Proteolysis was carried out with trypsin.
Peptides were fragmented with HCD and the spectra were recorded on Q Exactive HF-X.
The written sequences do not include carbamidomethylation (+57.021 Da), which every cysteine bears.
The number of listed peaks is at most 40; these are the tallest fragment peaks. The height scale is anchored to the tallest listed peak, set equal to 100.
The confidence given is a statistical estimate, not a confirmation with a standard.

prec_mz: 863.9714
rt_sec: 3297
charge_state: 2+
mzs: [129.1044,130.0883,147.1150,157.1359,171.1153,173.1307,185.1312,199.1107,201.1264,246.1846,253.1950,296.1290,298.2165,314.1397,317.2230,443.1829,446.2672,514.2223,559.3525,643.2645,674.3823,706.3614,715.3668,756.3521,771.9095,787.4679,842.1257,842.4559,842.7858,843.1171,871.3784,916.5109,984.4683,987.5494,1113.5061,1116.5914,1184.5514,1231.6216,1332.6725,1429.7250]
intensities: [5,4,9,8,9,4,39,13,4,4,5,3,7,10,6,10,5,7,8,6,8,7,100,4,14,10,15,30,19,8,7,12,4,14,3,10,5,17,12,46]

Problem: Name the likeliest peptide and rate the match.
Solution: LAIPTDEAELDIEAVK
Assignment confidence: near certain

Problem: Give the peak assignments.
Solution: 129.1044 (y1-18); 130.0883 (y1-17); 147.1150 (y1); 157.1359 (a2); 171.1153 (internal-AV); 185.1312 (b2); 199.1107 (internal-PT); 246.1846 (y2); 296.1290 (internal-PTD-18); 298.2165 (b3); 314.1397 (internal-PTD); 317.2230 (y3); 443.1829 (internal-PTDE); 446.2672 (y4); 514.2223 (internal-PTDEA); 559.3525 (y5); 643.2645 (internal-PTDEAE); 674.3823 (y6); 706.3614 (y13-18^2+); 715.3668 (y13^2+); 771.9095 (y14^2+); 787.4679 (y7); 916.5109 (y8); 987.5494 (y9); 1116.5914 (y10); 1231.6216 (y11); 1332.6725 (y12); 1429.7250 (y13)